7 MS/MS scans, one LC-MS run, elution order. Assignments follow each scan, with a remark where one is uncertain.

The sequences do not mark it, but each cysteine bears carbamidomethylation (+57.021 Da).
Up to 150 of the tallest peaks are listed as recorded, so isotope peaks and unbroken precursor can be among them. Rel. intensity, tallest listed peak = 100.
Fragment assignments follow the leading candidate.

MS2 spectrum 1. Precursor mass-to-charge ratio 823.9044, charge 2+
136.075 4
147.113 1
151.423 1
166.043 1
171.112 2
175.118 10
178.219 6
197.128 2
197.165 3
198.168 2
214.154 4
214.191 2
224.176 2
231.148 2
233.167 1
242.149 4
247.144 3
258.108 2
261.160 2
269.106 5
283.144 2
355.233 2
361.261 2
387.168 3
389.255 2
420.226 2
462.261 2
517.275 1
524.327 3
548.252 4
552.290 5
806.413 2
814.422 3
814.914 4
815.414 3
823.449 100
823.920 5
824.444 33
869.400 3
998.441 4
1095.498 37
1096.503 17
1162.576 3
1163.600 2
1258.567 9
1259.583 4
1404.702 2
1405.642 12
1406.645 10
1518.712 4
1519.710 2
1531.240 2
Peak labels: 175.118: y1 +R; 869.400: y7; 998.441: y8 +E; 1095.498: y9 +P; 548.252: y9++; 1258.567: y10 +Y; 1405.642: y11 +F; 1518.712: y12 +I; 389.255: b3 +KIF; 224.176: b2-H2O; 214.191: a2; 361.261: a3; 233.167: IF-CO internal; 261.160: IF internal; 136.075: Imm-Y; 1096.503: y9 M+1; 1406.645: y11 M+1; 1519.710: y12 M+1
Ranked matches:
#1 KIFYPETTDVYDR (0.99)
Calculated monoisotopic mass: 1645.7988 Da
Error: -2.8 ppm
Share of listed intensity explained: 36%
Bond coverage: 7 of 12
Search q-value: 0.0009
Taxon: Homo sapiens
Measured neutral mass: 1645.794 Da
Cleavage: one end was not made by the enzyme
Order taken from the database: T7-D12

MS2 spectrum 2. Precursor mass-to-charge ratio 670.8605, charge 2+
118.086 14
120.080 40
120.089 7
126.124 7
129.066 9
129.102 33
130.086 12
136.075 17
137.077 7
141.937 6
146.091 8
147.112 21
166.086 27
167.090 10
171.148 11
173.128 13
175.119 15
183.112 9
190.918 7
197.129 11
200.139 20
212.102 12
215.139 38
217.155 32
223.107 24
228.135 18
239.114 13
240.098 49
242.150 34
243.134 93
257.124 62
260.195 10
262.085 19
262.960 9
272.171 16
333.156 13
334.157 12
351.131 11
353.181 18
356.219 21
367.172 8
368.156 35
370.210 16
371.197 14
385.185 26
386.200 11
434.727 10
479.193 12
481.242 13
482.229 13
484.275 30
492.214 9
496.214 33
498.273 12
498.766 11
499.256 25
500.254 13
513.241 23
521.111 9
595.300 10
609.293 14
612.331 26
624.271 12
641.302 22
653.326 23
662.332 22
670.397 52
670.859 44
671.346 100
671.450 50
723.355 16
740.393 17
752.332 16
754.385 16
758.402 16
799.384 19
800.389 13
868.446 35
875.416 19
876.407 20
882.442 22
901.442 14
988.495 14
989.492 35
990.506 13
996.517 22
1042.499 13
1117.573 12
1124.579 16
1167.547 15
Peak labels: 118.086: y1 +V; 217.155: y2 +V; 243.134: b2 +LE; 356.219: b3 +L; 484.275: b4 +Q; 612.331: b5 +Q; 740.393: b6 +Q; 868.446: b7 +Q; 996.517: b8 +Q; 1124.579: b9 +Q; 595.300: b5-NH3; 723.355: b6-NH3; 215.139: a2; 670.859: p++; 370.210: LQQ internal; 385.185: QQQ internal; 513.241: QQQQ internal
Ranked matches:
#1 LELQQQQQQVV (0.99)
Calculated monoisotopic mass: 1339.7096 Da
Error: -2.3 ppm
Share of listed intensity explained: 26%
Bond coverage: 9 of 10
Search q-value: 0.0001
Taxon: Homo sapiens
Measured neutral mass: 1339.706 Da
Cleavage: one end was not made by the enzyme
Order taken from the database: L1-E2

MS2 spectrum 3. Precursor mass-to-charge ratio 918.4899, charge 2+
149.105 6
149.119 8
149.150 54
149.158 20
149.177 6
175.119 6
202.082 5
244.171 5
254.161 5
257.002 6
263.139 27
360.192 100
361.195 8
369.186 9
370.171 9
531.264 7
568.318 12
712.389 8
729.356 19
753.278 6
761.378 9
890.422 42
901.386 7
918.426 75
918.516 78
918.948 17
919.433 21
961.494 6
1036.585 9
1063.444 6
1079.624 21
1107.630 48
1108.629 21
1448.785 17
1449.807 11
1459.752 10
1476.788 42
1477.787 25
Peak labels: 263.139: y2 +PF; 360.192: y3 +P; 729.356: y7; 568.318: b5; 1036.585: b9; 1107.630: b10 +A; 1476.788: b14; 1459.752: b14-NH3; 370.171: PGTN internal; 361.195: y3 M+1; 1108.629: b10 M+1; 1477.787: b14 M+1
Ranked matches:
#1 RKPADLQNLAPGTNPPF (0.90)
Calculated monoisotopic mass: 1834.9690 Da
Error: -2.0 ppm
Share of listed intensity explained: 42%
Bond coverage: 5 of 16
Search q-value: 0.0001
Taxon: Homo sapiens
Measured neutral mass: 1834.965 Da
Cleavage: one end was not made by the enzyme
Order taken from the database: R1-D5, L6-L9, P11-N14, P16-F17

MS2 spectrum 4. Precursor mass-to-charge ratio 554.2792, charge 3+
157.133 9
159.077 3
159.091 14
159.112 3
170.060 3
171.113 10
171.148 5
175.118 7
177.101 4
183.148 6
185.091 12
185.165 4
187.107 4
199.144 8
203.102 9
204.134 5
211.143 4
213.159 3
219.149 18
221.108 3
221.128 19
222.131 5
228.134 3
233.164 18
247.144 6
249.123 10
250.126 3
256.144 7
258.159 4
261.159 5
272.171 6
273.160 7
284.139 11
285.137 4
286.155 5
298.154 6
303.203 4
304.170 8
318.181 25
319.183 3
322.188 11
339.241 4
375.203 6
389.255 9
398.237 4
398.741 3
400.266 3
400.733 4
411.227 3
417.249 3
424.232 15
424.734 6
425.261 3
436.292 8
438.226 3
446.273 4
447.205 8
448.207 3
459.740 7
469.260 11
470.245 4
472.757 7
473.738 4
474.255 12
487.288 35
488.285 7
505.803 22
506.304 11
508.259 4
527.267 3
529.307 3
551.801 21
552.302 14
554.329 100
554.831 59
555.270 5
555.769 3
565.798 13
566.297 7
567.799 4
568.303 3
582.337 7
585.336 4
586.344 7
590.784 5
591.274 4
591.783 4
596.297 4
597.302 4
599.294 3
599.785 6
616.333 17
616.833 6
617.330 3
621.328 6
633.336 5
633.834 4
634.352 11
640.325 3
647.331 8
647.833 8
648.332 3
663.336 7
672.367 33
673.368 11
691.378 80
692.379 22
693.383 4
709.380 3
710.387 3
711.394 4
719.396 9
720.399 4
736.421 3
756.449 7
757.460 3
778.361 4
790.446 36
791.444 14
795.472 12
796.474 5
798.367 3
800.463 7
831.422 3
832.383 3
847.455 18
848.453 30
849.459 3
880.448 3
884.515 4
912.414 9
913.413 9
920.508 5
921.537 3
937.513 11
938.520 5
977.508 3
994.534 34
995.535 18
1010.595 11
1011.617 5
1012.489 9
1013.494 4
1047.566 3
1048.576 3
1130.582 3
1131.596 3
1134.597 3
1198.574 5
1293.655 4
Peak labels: 322.188: b3 +AIH; 469.260: b4 +F; 582.337: b5 +I; 719.396: b6 +H; 847.455: b7 +Q; 424.232: b7++; 472.757: b8++ +P; 1130.582: b9 +W; 565.798: b9++; 1293.655: b10 +Y; 647.331: b10++; 203.102: y2-H2O; 157.133: a2; 159.091: Imm-W; 424.734: b7++ M+1; 566.297: b9++ M+1; 647.833: b10++ M+1; 648.332: b10++ M+2; 720.399: b6 M+1
Ranked matches:
#1 AIHFIHQPWYFTT (0.85)
#2 something unlisted (0.15)
Calculated monoisotopic mass: 1659.8198 Da
Error: -2.4 ppm
Share of listed intensity explained: 12%
Bond coverage: 8 of 12
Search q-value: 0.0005
Taxon: Homo sapiens
Measured neutral mass: 1659.816 Da
Cleavage: one end was not made by the enzyme
Order taken from the database: A1-H3, F11-T13

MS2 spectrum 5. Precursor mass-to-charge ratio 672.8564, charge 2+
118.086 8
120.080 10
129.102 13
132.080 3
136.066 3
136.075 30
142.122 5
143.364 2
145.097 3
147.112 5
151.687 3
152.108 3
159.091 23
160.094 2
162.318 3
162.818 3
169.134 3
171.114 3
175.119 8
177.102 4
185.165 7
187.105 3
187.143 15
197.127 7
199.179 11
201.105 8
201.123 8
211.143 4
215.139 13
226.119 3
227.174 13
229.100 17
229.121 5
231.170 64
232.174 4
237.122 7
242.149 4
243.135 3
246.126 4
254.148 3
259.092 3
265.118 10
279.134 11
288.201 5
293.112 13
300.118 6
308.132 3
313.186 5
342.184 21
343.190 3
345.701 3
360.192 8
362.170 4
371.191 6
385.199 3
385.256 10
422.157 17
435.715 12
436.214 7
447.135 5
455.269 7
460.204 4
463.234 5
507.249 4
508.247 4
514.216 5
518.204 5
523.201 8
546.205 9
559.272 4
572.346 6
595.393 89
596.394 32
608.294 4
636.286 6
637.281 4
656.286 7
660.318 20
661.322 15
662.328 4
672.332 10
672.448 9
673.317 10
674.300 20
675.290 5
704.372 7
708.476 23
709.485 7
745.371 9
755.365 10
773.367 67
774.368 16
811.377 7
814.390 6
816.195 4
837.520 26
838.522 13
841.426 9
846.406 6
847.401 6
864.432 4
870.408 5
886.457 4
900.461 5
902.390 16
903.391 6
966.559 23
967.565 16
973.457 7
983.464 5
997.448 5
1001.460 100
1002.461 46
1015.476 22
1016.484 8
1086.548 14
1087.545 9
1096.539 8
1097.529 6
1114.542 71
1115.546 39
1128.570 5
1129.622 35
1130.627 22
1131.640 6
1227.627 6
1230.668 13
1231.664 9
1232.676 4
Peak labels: 118.086: y1 +V; 231.170: y2 +L; 572.346: y5 +PMI; 559.272: b5; 773.367: b7 +DV; 435.715: b8++ +P; 1001.460: b9 +M; 1114.542: b10 +I; 1227.627: b11 +L; 211.143: b2-NH3; 656.286: b6-H2O; 1096.539: b10-H2O; 745.371: a7; 973.457: a9; 1086.548: a10; 342.184: PMI internal; 447.135: DTDD internal; 455.269: PMIL internal; 460.204: KDTD internal; 232.174: y2 M+1; 343.190: PMI internal M+1; 436.214: b8++ M+1; 774.368: b7 M+1; 1002.461: b9 M+1; 1087.545: a10 M+1; 1115.546: b10 M+1
Ranked matches:
#1 VKDTDDVPMILV (0.99)
Calculated monoisotopic mass: 1343.7007 Da
Error: -1.8 ppm
Share of listed intensity explained: 36%
Bond coverage: 6 of 11
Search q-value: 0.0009
Measured neutral mass: 1343.698 Da
Cleavage: one end was not made by the enzyme
Order taken from the database: V1-D5, D6-V7

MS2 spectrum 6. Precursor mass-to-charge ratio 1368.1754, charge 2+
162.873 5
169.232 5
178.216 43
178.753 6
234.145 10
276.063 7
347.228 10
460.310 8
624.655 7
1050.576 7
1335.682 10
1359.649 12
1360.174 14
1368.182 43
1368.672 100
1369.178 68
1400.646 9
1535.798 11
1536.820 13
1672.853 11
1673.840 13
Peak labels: 234.145: y2 +SK; 347.228: y3 +I; 460.310: y4 +L; 1335.682: y15; 1535.798: y17 +SL; 1672.853: y18 +H; 276.063: b2 +DC; 1400.646: b12; 1359.649: p-NH3++
Ranked matches:
#1 DCLQGFQLTHSLGGGTGSGMGTLLISK (0.45)
#2 DCLQGFQLTHSLGGGTGSGMGTLLLSK (0.45)
Measured neutral mass: 2734.336 Da

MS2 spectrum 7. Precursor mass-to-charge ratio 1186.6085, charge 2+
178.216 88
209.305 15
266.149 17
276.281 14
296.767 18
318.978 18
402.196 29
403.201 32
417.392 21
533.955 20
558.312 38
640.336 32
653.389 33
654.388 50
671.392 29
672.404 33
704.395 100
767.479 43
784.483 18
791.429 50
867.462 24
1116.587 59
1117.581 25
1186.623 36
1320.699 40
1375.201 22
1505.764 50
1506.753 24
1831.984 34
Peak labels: 704.395: y6; 791.429: y7 +S; 1116.587: y10 +PDI; 1320.699: y12 +GF; 1505.764: y14 +GQ; 1831.984: y17 +VNL; 640.336: b7; 867.462: b9 +NL; 1117.581: y10 M+1
Ranked matches:
#1 AADPSVVNLGQGFPDISPPTYVK (0.90)
Calculated monoisotopic mass: 2371.2060 Da
Error: -1.5 ppm
Share of listed intensity explained: 41%
Bond coverage: 7 of 22
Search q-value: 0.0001
Taxon: Homo sapiens
Measured neutral mass: 2371.202 Da
Cleavage: one end was not made by the enzyme
Order taken from the database: A1-V6, N8-L9, G10-Q11, G12-F13, P14-I16, P18-K23

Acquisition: Sample source (organism): Homo sapiens. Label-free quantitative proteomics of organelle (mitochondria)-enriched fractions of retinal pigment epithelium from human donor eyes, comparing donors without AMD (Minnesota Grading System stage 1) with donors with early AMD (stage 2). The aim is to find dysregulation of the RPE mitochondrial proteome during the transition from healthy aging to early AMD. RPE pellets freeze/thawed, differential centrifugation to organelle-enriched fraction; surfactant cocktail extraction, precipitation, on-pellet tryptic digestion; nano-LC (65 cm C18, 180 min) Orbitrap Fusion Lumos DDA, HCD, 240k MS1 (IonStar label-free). Conditions of this sample: material: retinal pigment epithelium, organelle-enriched fraction; clinical group: early AMD (Minnesota Grading System stage 2). Proteolysis was carried out with trypsin. Spectrometer: Orbitrap Fusion Lumos.